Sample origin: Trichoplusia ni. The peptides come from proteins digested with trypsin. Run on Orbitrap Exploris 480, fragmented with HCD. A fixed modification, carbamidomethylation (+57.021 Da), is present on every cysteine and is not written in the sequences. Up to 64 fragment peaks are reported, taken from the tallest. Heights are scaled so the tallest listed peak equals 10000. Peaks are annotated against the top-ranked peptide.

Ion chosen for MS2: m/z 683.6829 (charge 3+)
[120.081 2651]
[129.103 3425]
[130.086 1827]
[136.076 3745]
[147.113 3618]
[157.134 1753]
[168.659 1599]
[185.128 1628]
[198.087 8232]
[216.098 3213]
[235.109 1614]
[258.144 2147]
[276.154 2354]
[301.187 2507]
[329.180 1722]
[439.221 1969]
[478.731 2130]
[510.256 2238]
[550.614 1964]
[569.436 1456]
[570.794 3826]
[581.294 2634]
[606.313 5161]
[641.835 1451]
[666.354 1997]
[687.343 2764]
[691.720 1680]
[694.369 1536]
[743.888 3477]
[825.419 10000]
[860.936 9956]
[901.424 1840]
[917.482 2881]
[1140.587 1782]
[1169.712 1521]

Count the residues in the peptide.
A total of 19 residues.

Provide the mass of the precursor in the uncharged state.
2048.027 Da, where the mass equals 3 times (m/z − 1.00728).

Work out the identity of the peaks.
* 147.113 = y1
* 276.154 = y2
* 439.221 = y3
* 510.256 = y4
* 581.294 = y5
* 694.369 = y6
* 687.343 = y12++
* 743.888 = y13++
* 825.419 = y14++
* 860.936 = y15++
* 917.482 = y16++
* 216.098 = b3
* 329.180 = b4
* 129.103 = y1-H2O
* 130.086 = y1-NH3
* 258.144 = y2-H2O
* 198.087 = b3-H2O
* 301.187 = a4
* 157.134 = internal AL-CO
* 185.128 = internal AL
* 235.109 = internal AY
* 136.076 = Imm-Y

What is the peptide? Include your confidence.
* GSALAYLGRHEEAIAAYEK - almost certain

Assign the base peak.
The ion observed at m/z 825.419 is y14++. It represents the last 14 residues (YLGRHEEAIAAYEK), charge 2+.

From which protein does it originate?
Stress-induced-phosphoprotein 1 (LOC113497453, A0A7E5VWU5), residues 79 to 97.

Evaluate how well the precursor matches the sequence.
Since the calculated m/z is 683.6848, the error works out to -2.8 ppm.

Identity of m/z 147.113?
The annotation at m/z 147.113 is y1, which stands for the last residue (K), charge 1+.